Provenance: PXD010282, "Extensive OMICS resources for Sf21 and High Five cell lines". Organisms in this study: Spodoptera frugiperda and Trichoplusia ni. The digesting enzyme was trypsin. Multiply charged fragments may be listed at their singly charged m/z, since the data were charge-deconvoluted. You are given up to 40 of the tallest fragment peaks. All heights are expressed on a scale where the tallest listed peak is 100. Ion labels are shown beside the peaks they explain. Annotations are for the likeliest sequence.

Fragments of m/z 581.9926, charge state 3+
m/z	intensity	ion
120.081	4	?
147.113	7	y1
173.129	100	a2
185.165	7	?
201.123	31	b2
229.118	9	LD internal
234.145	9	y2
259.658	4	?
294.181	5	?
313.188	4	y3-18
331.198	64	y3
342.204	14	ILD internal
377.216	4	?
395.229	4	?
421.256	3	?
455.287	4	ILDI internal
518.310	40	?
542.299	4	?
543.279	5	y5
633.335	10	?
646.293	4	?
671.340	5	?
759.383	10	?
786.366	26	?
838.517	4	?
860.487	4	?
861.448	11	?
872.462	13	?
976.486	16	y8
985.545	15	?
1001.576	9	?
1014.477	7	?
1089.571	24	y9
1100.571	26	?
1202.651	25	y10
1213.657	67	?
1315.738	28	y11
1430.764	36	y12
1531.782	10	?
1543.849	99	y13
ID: SILDILLNRYPDPSK
Assignment confidence: 99%
Runners-up: -
Elemental formula: C79H130N20O24; Calculated mass: 1742.9567 Da; Precursor error: -0.4 ppm; Share of listed intensity explained: 62%; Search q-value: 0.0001; From protein: Peroxisomal N(1)-acetyl-spermine/spermidine oxidase-like (LOC113493827, A0A7E5VH54); Protein positions: 190-204; Taxon: Trichoplusia ni; Measured neutral mass: 1742.956 Da